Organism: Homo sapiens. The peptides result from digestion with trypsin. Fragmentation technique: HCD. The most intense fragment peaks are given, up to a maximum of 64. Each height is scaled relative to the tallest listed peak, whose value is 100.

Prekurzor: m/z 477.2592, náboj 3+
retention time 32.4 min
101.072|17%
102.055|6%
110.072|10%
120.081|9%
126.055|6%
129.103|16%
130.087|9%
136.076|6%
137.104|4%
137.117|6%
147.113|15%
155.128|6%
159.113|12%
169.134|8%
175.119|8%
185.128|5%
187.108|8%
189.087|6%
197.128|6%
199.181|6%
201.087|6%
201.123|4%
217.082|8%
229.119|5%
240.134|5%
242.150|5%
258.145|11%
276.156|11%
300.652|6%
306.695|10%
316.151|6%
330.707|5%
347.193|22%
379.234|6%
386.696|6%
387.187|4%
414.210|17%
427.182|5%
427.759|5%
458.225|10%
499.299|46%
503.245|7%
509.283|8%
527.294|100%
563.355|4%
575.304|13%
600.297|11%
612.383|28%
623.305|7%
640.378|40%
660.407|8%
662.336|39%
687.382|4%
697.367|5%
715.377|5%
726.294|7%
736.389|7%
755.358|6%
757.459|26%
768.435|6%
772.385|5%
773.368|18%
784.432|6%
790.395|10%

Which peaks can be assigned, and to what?
101.072 [Imm-Q], 102.055 [a1], 129.103 [y1-18], 130.087 [y1-17], 147.113 [y1], 159.113 [internal SV-28], 187.108 [internal SV], 201.087 [internal EA], 201.123 [internal VE-28], 229.119 [internal VE], 242.150 [internal LQ], 258.145 [y2-18], 276.156 [y2], 316.151 [internal SVE], 347.193 [y3], 386.696 [y7-18^2], 387.187 [y7-17^2], 414.210 [b4], 458.225 [y4-18], 499.299 [a5], 509.283 [b5-18], 527.294 [b5], 575.304 [y5], 612.383 [a6], 640.378 [b6], 662.336 [y6], 768.435 [b7], 772.385 [y7-18], 773.368 [y7-17], 790.395 [y7]

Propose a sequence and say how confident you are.
#1 ERAGLLQSVEAEK 0.99

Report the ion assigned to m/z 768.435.
The annotation at m/z 768.435 is b7, which stands for the first 7 residues (ERAGLLQ), charge 1+.

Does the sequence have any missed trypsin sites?
Cleavage was missed after R2, for a total of 1.

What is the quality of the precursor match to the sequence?
The deviation from the calculated m/z of 477.2597 is -1.0 ppm.

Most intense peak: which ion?
The annotation at m/z 527.294 is b5, which stands for the first 5 residues (ERAGL), charge 1+.